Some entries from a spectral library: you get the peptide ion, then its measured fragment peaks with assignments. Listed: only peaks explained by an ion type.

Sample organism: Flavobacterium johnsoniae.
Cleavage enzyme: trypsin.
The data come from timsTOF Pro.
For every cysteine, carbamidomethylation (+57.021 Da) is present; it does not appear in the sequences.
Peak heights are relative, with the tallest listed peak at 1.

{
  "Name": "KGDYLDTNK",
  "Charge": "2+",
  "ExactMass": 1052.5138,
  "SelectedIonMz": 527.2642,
  "peaks": [[331.121, 0.22, "int. DTN"], [362.202, 0.63, "y3"], [477.227, 0.40, "y4"], [518.262, 0.27, "p-H2O++"], [518.750, 1.00, "p-NH3++"], [560.269, 0.48, "b5-NH3"], [577.292, 0.46, "b5"], [675.304, 0.28, "b6-NH3"], [692.323, 0.27, "b6"], [753.373, 0.18, "y6"], [775.372, 0.23, "b7-H2O"], [793.370, 0.43, "b7"], [907.409, 0.98, "b8"], [925.434, 0.87, "y8"]]
}
Match probability: 99%

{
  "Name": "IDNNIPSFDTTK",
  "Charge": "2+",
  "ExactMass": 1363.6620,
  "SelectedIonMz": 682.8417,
  "peaks": [[229.115, 0.03, "b2"], [350.130, 0.03, "int. SFD"], [439.197, 0.03, "b4-H2O"], [440.175, 0.14, "b4-NH3"], [457.201, 0.09, "b4"], [464.230, 0.03, "y4"], [570.289, 0.21, "b5"], [674.321, 0.04, "p-NH3++"], [698.329, 0.04, "y6"], [777.371, 0.06, "y7-H2O"], [795.387, 1.00, "y7"], [908.468, 0.15, "y8"], [1022.518, 0.05, "y9"]]
}
Match probability: 99%

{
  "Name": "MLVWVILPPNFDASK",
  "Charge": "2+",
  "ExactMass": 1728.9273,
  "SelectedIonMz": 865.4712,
  "peaks": [[245.130, 0.01, "b2"], [286.156, 0.06, "int. VW"], [344.198, 0.13, "b3"], [399.239, 0.07, "int. LVW"], [498.304, 0.09, "int. LVWV"], [502.285, 0.05, "a4"], [512.324, 0.02, "int. WVIL"], [530.279, 0.26, "b4"], [567.277, 0.02, "y5"], [601.349, 0.04, "a5"], [629.347, 0.34, "b5"], [714.438, 0.04, "a6"], [742.427, 0.24, "b6"], [743.402, 0.02, "y13++"], [778.367, 0.03, "y7"], [855.513, 0.19, "b7"], [858.412, 0.02, "y8-NH3"], [875.426, 1.00, "y8"], [988.510, 0.20, "y9"], [1083.579, 0.01, "y10-H2O"], [1101.594, 0.39, "y10"], [1200.656, 0.12, "y11"], [1386.746, 0.01, "y12"]]
}
Match probability: 99%

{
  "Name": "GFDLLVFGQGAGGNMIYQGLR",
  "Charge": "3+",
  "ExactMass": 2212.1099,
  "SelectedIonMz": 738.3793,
  "peaks": [[320.123, 0.12, "b3"], [405.212, 0.06, "a4"], [433.208, 0.15, "b4"], [473.280, 0.16, "y4"], [546.289, 0.19, "b5"], [617.363, 0.11, "a6"], [618.805, 0.05, "y12++"], [636.347, 1.00, "y5"], [645.362, 0.25, "b6"], [749.428, 0.33, "y6"], [880.482, 0.12, "y7"], [1034.530, 0.08, "b10"], [1051.536, 0.05, "y9"], [1108.551, 0.17, "y10"], [1236.620, 0.05, "y12"], [1551.757, 0.16, "y15-NH3"]]
}
Match probability: 99%

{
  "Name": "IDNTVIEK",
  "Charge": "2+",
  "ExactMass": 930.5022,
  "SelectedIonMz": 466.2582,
  "peaks": [[276.157, 0.14, "y2"], [315.165, 0.07, "a3"], [389.243, 0.08, "y3"], [428.248, 0.06, "int. NTVI"], [488.308, 0.17, "y4"], [515.282, 0.09, "a5"], [525.265, 0.03, "b5-H2O"], [543.276, 0.06, "b5"], [703.397, 0.32, "y6"], [800.426, 0.03, "y7-H2O"], [818.429, 1.00, "y7"]]
}
Match probability: 95%

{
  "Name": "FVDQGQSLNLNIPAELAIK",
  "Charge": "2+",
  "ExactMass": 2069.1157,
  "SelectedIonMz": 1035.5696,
  "peaks": [[219.147, 0.02, "a2"], [331.236, 0.01, "y3"], [444.309, 0.03, "y4"], [462.236, 0.02, "a4"], [490.233, 0.03, "b4"], [547.251, 0.02, "b5"], [573.360, 0.04, "y5"], [658.281, 0.04, "b6-NH3"], [675.311, 0.02, "b6"], [741.448, 0.28, "y7"], [846.470, 0.02, "y16-NH3++"], [854.538, 0.04, "y8"], [857.416, 0.02, "b8-H2O"], [875.420, 0.07, "b8"], [912.495, 0.01, "y17++"], [968.572, 0.05, "y9"], [971.450, 0.03, "b9-H2O"], [1085.530, 0.02, "b10-NH3"], [1102.551, 0.06, "b10"], [1377.823, 0.01, "y13-H2O"], [2070.127, 1.00, "p"]]
}
Match probability: 99%